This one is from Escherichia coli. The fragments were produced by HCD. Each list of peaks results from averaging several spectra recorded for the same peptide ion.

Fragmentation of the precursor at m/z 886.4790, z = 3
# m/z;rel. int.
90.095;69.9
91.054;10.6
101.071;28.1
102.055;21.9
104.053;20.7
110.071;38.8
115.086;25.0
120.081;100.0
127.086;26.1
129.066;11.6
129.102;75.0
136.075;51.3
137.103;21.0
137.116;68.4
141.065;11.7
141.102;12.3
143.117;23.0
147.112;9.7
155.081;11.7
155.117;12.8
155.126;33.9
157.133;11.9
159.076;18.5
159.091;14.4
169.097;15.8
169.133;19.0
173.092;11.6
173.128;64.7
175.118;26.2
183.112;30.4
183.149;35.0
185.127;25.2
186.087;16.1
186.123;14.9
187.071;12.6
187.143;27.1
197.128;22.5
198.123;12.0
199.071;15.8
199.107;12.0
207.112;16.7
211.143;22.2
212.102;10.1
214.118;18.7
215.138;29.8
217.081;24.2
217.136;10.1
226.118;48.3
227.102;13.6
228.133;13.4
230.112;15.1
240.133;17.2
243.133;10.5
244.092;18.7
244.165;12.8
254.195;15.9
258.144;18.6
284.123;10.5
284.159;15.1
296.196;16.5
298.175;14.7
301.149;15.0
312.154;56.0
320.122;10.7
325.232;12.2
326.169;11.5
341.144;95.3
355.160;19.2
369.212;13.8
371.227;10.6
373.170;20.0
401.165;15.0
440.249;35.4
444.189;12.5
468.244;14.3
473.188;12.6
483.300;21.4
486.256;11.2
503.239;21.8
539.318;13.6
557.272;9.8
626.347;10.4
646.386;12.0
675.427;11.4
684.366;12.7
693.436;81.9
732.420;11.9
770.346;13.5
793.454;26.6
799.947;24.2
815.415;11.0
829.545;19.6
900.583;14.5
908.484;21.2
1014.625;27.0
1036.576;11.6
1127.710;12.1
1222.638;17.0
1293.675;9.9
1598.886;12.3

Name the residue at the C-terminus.
Lysine, K.

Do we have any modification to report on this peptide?
Yes, specifically a heavy SILAC label on K18 and a heavy SILAC label on K25.

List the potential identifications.
LSLGDLDTLMPQDMINAK[Label:13C(6)15N(2)]PISAAVK[Label:13C(6)15N(2)]
Chance of being right: 99%

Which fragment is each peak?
[(101.071, "immonium Q"), (104.053, "immonium M"), (137.116, "y1-H2O"), (155.126, "y1"), (173.128, "a2"), (183.112, "b2-H2O"), (212.102, "int(SAA-H2O)"), (230.112, "int(SAA)"), (240.133, "int(SLG-H2O)"), (254.195, "y2"), (258.144, "int(SLG)"), (296.196, "b3-H2O"), (298.175, "int(PIS)"), (325.232, "y3"), (341.144, "int(PQD)"), (369.212, "int(PISA)"), (371.227, "b4"), (373.170, "int(SLGD)"), (401.165, "int(GDLD)"), (440.249, "int(PISAA)"), (468.244, "b5-H2O"), (483.300, "y5"), (486.256, "b5"), (539.318, "int(PISAAV)"), (675.427, "y7-H2O"), (693.436, "y7"), (799.947, "y15 2+"), (815.415, "b8"), (829.545, "y8"), (900.583, "y9"), (1014.625, "y10"), (1127.710, "y11"), (1598.886, "y15")]

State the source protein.
DNA-directed RNA polymerase subunit beta (rpoB, P0A8V2), residues 479 to 503.

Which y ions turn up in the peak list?
y1, y2, y3, y5, y7, y8, y9, y10, y11 and y15.